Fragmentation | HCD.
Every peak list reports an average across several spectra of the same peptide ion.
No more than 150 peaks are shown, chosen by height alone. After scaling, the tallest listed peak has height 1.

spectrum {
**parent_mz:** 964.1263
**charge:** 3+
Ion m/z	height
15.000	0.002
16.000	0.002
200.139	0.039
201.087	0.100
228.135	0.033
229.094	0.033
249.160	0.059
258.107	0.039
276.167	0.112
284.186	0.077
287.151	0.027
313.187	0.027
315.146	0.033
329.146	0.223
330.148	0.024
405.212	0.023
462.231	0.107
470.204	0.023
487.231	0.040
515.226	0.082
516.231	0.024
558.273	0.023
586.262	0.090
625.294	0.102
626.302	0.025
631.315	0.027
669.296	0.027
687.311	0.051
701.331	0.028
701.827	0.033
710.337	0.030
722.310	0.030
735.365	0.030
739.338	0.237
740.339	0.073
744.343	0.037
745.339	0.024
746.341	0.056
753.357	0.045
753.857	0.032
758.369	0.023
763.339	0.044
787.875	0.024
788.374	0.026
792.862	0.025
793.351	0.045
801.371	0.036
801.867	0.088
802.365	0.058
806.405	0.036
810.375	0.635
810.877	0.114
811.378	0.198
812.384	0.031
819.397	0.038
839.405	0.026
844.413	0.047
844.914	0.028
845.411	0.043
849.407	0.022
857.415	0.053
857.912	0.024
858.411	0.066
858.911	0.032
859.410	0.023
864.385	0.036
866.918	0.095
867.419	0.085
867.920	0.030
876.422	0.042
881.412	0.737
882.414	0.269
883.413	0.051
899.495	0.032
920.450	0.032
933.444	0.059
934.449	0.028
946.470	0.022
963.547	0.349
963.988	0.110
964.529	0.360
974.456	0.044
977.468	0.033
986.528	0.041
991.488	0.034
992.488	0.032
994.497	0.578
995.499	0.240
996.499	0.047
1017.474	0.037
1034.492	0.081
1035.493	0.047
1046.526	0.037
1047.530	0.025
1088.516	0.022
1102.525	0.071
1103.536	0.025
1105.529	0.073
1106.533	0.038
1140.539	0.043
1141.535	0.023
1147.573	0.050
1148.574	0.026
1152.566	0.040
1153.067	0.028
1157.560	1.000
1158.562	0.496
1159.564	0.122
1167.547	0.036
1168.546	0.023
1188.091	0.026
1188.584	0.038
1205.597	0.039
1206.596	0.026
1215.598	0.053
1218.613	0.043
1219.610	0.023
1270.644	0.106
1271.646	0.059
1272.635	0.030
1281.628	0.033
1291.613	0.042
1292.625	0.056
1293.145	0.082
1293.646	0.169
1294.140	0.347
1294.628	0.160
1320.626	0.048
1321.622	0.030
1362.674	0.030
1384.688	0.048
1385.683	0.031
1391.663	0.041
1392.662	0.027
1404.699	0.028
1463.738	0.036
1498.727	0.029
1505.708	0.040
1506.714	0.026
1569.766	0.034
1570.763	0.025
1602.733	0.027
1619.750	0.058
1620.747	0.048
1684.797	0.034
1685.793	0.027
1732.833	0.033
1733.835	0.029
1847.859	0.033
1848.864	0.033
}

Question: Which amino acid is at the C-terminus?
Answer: R, that is, arginine.

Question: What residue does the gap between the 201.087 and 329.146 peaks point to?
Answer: A gap of 128.059 fits glutamine (Q), residue mass 128.059.

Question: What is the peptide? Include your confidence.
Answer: AEQWATGLK(+58.01)YDANNIYLAANYGETR
Estimated probability: 99%

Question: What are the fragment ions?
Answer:
y2	276.17
y3	405.21
y4	462.23
y5	625.29
y6	739.34
y7	810.38
y8	881.41
y9	994.50
y10	1157.56
y11	1270.64
y12	1384.69
y13	1498.73
y14	1569.77
y15	1684.80
y16	1847.86
y17^2	1017.47
y22^2	1281.63
b2	201.09
b3	329.15
b4	515.23
b5	586.26
b6	687.31
b8	857.42
y6-17	722.31
y7-17	793.35
y8-17	864.39
y9-17	977.47
y10-17	1140.54
b6-18	669.30
b8-18	839.41
b14-18	1602.73
b14-18^2	801.87
b15-18^2	858.41
a4	487.23
a5	558.27
internal NI-28	200.14
internal NI	228.14
internal NN	229.09
internal EQ	258.11
internal QW-28	287.15
internal QW	315.15
b3+i	330.15
b4+i	516.23
y5+i	626.30
y6+i	740.34
b14-18^2+i	802.37
y7+i	811.38
y7+2i	812.38
b15-18^2+i	858.91
b15-18^2+2i	859.41
y8+i	882.41
y8+2i	883.41
y9+i	995.50
y9+2i	996.50
y10-17+i	1141.54
y10+i	1158.56
y10+2i	1159.56
y11+i	1271.65
y11+2i	1272.64
y12+i	1385.68
y14+i	1570.76
y15+i	1685.79
y16+i	1848.86

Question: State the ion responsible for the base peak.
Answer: Peak at m/z 1157.560, assigned y10: the last 10 residues (YLAANYGETR), charge 1+.